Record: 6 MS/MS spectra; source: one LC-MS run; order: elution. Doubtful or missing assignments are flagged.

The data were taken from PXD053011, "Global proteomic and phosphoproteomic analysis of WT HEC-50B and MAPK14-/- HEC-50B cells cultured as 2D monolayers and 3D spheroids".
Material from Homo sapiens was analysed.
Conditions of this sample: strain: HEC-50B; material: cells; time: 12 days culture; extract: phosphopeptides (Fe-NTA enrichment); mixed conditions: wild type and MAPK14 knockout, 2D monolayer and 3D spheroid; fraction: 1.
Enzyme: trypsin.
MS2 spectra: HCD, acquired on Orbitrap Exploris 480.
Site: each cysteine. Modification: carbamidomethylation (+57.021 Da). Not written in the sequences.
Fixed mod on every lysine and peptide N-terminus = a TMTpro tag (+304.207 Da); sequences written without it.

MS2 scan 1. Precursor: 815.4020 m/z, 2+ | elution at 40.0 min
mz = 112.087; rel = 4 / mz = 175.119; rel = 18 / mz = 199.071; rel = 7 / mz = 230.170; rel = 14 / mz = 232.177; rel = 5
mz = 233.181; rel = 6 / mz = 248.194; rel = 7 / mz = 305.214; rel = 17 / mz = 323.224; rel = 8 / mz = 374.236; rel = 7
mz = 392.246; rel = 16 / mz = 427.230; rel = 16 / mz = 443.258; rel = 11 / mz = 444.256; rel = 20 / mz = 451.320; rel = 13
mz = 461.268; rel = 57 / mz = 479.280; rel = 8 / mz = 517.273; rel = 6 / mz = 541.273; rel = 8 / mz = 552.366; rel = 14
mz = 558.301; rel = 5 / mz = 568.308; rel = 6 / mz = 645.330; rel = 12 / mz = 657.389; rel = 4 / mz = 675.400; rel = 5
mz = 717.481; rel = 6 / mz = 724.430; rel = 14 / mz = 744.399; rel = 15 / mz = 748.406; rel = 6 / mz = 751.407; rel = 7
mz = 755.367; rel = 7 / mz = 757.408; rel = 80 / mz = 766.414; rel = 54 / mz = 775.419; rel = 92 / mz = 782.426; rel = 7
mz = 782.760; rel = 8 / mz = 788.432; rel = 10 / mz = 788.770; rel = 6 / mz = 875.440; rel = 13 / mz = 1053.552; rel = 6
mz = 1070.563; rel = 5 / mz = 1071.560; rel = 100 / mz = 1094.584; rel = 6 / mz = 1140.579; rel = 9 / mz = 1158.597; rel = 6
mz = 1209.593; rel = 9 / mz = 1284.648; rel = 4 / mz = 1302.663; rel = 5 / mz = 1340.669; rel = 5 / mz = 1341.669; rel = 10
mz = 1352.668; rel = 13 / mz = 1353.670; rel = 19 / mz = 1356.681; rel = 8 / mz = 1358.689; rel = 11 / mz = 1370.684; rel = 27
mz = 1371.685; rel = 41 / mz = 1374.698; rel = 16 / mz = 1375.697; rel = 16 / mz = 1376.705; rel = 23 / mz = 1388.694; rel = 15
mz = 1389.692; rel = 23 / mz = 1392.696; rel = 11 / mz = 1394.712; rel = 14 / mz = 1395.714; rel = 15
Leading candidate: SS[+79.9663]PVMVSNPATR
Certainty: fairly high
Not ruled out: none
Share of listed intensity explained: 38%
Protein's organism: Homo sapiens
Labelled peaks:
- 112.087: imm. R-NH3
- 175.119: y1
- 305.214: tag ion
- 392.246: b1
- 427.230: y4-NH3
- 444.256: y4
- 461.268: b2-H3PO4
- 541.273: y5-NH3
- 558.301: y5
- 645.330: y6
- 657.389: b4-H3PO4
- 744.399: y7
- 755.367: b4
- 766.414: precursor-H3PO4^2+
- 788.432: b5-H3PO4
- 875.440: y8
- 1053.552: y10-H2O
- 1071.560: y10
- 1140.579: y11-H3PO4

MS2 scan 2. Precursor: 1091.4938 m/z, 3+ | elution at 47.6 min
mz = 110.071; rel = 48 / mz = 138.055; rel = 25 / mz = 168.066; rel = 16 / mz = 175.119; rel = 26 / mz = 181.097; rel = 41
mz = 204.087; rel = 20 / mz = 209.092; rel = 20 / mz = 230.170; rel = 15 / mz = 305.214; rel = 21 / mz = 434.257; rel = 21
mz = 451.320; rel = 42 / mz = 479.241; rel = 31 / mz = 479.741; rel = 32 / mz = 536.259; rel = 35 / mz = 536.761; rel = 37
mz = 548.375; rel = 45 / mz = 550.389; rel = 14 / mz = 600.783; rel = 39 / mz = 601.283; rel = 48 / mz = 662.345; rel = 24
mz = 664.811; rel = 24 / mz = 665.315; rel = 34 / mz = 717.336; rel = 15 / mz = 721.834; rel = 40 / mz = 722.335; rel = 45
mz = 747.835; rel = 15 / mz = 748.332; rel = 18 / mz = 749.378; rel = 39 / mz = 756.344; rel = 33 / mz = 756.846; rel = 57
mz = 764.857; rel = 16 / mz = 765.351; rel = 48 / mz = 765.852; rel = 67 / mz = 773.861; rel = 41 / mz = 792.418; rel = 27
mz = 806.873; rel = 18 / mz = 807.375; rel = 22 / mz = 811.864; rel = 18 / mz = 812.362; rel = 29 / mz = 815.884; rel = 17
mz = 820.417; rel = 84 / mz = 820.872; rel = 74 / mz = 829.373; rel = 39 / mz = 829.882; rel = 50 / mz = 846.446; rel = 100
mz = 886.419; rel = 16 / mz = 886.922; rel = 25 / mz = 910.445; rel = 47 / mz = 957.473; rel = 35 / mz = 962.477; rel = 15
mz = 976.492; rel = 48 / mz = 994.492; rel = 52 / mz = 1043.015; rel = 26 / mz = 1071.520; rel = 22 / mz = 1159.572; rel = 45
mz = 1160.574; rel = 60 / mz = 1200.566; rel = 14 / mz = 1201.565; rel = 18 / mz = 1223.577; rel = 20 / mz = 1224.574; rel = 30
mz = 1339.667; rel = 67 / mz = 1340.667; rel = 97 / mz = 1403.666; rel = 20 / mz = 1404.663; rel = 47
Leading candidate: ENNSAHNEQNSQIPT[+79.9663]PTDGPSFTVM[+15.9949]R as its M+1 isotope
Certainty: fairly high
Not ruled out: none
Share of listed intensity explained: 65%
Protein's organism: Homo sapiens
Labelled peaks:
- 110.071: imm. H
- 175.119: y1
- 305.214: tag ion
- 434.257: b1
- 479.241: b6^2+
- 479.741: b6^2+ isotope
- 536.259: b7^2+
- 536.761: b7^2+ isotope
- 600.783: b8^2+
- 601.283: b8^2+ isotope
- 662.345: b3
- 664.811: b9^2+
- 665.315: b9^2+ isotope
- 721.834: b10^2+
- 722.335: b10^2+ isotope
- 749.378: b4
- 756.344: b11-H2O^2+
- 756.846: b11-NH3^2+
- 765.351: b11^2+
- 765.852: b11^2+ isotope
- 792.418: a5
- 820.417: b5
- 820.872: b12-NH3^2+
- 829.373: b12^2+
- 829.882: b12^2+ isotope
- 846.446: y8-CH4SO
- 910.445: y8
- 957.473: b6
- 1071.520: b7
- 1159.572: y11-CH4SO
- 1160.574: y11-CH4SO isotope
- 1200.566: b8
- 1201.565: b8 isotope
- 1223.577: y11
- 1224.574: y11 isotope
- 1403.666: y13-H3PO4
- 1404.663: y13-H3PO4 isotope

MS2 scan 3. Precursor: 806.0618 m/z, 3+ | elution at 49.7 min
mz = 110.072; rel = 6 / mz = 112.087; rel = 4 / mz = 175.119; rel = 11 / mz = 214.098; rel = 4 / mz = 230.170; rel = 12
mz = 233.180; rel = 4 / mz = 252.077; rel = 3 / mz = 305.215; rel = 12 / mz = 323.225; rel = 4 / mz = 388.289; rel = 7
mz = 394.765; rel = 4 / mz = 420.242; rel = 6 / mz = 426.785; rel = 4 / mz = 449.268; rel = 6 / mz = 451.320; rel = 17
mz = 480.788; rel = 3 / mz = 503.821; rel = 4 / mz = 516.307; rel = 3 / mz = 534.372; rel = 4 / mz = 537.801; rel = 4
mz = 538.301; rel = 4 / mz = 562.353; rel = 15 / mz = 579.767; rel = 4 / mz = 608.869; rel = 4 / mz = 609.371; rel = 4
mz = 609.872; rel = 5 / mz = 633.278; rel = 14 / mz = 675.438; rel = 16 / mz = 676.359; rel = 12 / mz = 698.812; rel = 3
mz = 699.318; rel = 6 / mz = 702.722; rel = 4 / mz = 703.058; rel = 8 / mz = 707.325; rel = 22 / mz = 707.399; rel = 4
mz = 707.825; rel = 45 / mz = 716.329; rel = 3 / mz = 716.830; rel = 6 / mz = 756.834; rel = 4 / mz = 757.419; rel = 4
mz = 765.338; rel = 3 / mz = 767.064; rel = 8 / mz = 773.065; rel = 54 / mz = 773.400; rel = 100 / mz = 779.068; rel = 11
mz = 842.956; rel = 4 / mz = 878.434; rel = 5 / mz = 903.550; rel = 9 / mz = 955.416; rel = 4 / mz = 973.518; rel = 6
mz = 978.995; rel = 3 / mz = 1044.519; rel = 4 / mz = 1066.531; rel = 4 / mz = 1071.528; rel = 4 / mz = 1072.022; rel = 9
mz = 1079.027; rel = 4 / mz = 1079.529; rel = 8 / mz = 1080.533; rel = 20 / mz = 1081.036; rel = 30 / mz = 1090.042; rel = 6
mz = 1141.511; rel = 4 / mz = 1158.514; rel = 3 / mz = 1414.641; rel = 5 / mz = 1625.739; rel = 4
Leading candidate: GSLLLDGAGAGGAGGS[+79.9663]RPCSNR as its M+2 isotope
Certainty: fairly high
Not ruled out: none
Share of listed intensity explained: 25%
Protein's organism: Homo sapiens
Labelled peaks:
- 112.087: imm. R-NH3
- 175.119: y1
- 305.215: tag ion
- 449.268: b2
- 562.353: b3
- 633.278: y5
- 675.438: b4
- 707.325: y16-H3PO4^2+
- 707.825: y16-H3PO4^2+ isotope
- 903.550: b6

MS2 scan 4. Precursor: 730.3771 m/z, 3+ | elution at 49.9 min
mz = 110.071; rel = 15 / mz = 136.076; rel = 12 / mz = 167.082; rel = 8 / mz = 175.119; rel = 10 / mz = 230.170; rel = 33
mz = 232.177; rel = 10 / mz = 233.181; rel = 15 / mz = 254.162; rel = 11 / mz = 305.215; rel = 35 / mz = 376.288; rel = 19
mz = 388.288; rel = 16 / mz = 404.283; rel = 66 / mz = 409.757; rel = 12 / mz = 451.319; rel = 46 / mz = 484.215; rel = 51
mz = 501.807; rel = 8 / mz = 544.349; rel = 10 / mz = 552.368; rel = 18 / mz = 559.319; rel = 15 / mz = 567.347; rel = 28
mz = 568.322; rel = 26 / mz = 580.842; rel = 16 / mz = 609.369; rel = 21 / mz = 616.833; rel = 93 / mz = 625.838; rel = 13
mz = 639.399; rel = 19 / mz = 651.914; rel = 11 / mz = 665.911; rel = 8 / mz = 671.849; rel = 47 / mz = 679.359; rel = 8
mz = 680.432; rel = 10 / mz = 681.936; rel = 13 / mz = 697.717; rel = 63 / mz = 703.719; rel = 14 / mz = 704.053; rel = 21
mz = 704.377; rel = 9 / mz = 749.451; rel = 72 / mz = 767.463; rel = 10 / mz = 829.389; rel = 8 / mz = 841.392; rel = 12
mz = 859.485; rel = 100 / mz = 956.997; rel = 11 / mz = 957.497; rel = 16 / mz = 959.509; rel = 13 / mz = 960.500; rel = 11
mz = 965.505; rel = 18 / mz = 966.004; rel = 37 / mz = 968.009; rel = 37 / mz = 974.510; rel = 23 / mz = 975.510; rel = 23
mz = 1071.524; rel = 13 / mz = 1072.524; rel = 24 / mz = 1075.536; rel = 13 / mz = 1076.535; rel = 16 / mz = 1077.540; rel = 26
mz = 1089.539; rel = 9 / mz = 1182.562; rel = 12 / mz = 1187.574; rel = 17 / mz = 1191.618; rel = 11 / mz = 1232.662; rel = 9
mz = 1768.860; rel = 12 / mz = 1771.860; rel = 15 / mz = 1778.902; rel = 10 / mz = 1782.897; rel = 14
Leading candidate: VYLS[+79.9663]PRDDGYSTK
Certainty: high
Not ruled out: none
Share of listed intensity explained: 56%
Labelled peaks:
- 136.076: imm. Y
- 254.162: PR internal
- 305.215: tag ion
- 376.288: a1
- 404.283: b1
- 451.319: y1
- 484.215: PRDD internal
- 501.807: b6-H3PO4^2+
- 552.368: y2
- 559.319: b7-H3PO4^2+
- 567.347: b2
- 616.833: b8-H3PO4^2+
- 639.399: y3
- 671.849: y9^2+
- 680.432: b3
- 697.717: precursor-H3PO4^3+
- 749.451: b4-H3PO4
- 859.485: y5
- 974.510: y6
- 975.510: y6 isotope
- 1071.524: y7-H2O
- 1089.539: y7
- 1232.662: b8-H3PO4

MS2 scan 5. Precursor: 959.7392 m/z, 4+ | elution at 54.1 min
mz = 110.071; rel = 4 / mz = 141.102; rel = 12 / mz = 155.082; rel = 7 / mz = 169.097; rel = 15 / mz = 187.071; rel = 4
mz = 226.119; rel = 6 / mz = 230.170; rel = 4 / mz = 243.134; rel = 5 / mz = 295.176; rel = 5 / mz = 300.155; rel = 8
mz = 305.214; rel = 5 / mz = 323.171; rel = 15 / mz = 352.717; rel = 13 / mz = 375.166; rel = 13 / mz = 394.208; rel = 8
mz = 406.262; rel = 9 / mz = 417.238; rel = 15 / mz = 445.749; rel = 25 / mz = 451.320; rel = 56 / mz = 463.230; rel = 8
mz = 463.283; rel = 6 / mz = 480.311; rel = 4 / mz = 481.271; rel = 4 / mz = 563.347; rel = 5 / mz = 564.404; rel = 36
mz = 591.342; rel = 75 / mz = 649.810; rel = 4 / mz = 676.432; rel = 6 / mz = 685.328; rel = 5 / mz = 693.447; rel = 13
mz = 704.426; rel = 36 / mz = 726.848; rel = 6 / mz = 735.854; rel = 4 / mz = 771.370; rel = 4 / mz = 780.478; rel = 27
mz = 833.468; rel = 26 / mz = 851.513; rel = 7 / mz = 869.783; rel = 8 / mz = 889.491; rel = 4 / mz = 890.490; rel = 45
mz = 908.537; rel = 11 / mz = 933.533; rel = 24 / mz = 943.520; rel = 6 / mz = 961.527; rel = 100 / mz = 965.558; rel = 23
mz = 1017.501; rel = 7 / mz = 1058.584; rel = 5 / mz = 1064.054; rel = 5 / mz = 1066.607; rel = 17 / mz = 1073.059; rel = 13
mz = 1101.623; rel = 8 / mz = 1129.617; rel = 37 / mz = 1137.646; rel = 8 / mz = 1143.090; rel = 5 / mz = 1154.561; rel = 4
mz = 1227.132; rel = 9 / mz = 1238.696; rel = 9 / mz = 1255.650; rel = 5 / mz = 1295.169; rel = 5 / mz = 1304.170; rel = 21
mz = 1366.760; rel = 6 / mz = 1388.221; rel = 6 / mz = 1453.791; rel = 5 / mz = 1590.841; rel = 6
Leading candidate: TGQLEGAPAPGPAAS[+79.9663]PQTLDHSGATATGGASELK as its M+2 isotope
Certainty: fairly high
Not ruled out: none
Share of listed intensity explained: 85%
Protein's organism: Homo sapiens
Labelled peaks:
- 110.071: imm. H
- 141.102: AP-CO internal
- 155.082: PG internal
- 169.097: AP internal
- 187.071: EG internal
- 226.119: PQ internal
- 243.134: LE internal
- 300.155: LEG internal
- 305.214: tag ion
- 323.171: PAPG internal
- 394.208: PGPAA internal
- 406.262: b1
- 451.320: y1
- 463.283: b2
- 563.347: a3
- 564.404: y2
- 591.342: b3
- 676.432: a4
- 693.447: y3
- 704.426: b4
- 771.370: y20^3+
- 780.478: y4
- 833.468: b5
- 851.513: y5
- 890.490: b6
- 908.537: y6
- 933.533: a7
- 943.520: b7-H2O
- 961.527: b7
- 965.558: y7
- 1058.584: b8
- 1064.054: y19-H2O^2+
- 1066.607: y8
- 1073.059: y19^2+
- 1101.623: a9
- 1129.617: b9
- 1137.646: y9
- 1143.090: y21-H3PO4^2+
- 1227.132: y23-H3PO4^2+
- 1238.696: y10
- 1255.650: y24-H3PO4^2+
- 1304.170: y25-H3PO4^2+
- 1366.760: y12
- 1388.221: y27-H3PO4^2+
- 1453.791: y13
- 1590.841: y14

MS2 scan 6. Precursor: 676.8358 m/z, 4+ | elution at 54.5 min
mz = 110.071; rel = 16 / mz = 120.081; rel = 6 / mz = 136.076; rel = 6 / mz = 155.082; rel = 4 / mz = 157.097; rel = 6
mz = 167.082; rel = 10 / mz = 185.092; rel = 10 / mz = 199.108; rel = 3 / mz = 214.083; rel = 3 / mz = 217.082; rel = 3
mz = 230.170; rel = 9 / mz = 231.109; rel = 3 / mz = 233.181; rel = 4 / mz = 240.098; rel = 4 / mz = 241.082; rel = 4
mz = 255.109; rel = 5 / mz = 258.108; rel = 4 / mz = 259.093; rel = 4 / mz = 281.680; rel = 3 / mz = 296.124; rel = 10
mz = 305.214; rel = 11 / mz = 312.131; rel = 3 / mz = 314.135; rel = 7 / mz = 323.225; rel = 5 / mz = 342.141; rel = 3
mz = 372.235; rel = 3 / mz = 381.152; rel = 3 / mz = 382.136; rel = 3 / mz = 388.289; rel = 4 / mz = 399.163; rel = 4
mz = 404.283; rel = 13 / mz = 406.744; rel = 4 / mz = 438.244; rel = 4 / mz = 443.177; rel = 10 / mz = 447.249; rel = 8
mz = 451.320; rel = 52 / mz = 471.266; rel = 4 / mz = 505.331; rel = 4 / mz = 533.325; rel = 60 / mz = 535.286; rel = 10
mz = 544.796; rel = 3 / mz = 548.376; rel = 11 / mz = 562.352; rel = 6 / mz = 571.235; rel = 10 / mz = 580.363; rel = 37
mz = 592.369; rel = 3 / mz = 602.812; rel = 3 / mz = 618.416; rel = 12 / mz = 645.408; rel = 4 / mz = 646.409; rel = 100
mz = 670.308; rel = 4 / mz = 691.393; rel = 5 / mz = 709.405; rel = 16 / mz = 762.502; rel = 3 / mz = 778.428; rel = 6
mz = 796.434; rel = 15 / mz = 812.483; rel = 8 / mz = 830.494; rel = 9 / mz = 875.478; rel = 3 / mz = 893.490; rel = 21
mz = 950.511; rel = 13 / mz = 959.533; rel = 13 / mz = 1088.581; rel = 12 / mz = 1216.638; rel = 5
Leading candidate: VELPSEEQVSGS[+79.9663]QGPSEEK
Certainty: medium
Not ruled out: VELPSEEQVS[+79.9663]GSQGPSEEK [very low]
The peaks do not settle the modification site.
Protein's organism: Homo sapiens
Labelled peaks under the best match:
- 155.082: GP internal
- 157.097: PS-CO internal
- 167.082: PS-H2O internal
- 185.092: PS internal
- 217.082: SE internal
- 240.098: EQ-H2O internal
- 241.082: EE-H2O internal
- 258.108: EQ internal
- 259.093: EE internal
- 281.680: y2-H2O^2+
- 296.124: PSE-H2O internal
- 305.214: tag ion
- 314.135: PSE internal
- 404.283: b1
- 438.244: y5-H2O^2+
- 443.177: PSEE internal
- 447.249: y5^2+
- 451.320: y1
- 505.331: a2
- 533.325: b2
- 562.352: y2-H2O
- 571.235: PSEEQ internal
- 580.363: y2
- 602.812: y9-H3PO4^2+
- 618.416: a3
- 646.409: b3
- 670.308: PSEEQV internal
- 691.393: y3-H2O
- 709.405: y3
- 778.428: y4-H2O
- 796.434: y4
- 812.483: b5-H2O
- 830.494: b5
- 875.478: y5-H2O
- 893.490: y5
- 950.511: y6
- 959.533: b6
- 1088.581: b7
- 1216.638: b8